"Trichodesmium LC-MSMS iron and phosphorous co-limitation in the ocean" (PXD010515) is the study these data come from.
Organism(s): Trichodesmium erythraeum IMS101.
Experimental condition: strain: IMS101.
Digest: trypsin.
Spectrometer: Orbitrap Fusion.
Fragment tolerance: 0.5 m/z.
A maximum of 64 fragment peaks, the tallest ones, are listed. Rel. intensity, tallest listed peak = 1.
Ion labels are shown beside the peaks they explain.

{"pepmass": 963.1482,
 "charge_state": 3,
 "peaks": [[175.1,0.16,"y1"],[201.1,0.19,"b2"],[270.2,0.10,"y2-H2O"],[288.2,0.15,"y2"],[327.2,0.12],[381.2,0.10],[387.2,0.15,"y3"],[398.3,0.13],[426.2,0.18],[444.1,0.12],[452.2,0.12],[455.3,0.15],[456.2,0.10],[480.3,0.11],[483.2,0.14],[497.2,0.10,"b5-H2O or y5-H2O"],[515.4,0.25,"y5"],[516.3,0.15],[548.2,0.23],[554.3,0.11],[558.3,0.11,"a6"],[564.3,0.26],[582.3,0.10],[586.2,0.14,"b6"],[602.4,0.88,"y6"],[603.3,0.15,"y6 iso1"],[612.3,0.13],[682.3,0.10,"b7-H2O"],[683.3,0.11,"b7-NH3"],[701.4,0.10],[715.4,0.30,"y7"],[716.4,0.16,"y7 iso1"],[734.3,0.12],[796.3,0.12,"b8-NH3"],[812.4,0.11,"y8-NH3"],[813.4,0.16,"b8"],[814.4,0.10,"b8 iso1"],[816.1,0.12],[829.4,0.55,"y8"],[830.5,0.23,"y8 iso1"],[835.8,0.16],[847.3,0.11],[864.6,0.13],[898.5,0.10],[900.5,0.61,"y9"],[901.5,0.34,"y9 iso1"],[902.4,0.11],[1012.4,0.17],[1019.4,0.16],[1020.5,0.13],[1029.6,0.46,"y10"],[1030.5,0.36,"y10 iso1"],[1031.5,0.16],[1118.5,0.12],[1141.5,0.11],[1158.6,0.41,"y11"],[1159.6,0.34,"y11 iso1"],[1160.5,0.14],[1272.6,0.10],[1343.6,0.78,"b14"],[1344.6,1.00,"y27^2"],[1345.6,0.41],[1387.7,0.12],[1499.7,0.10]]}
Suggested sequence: AELSNANLSGADLSSADLEEANLSGAVLR, near certain
Modifications: none | Chemical formula: C119H199N35O48 | Monoisotopic mass: 2886.4207 Da | Error: +0.7 ppm | Matched intensity: 64% | Bond coverage: 14 of 28 | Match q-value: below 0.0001 | Observed mass: 2886.423 Da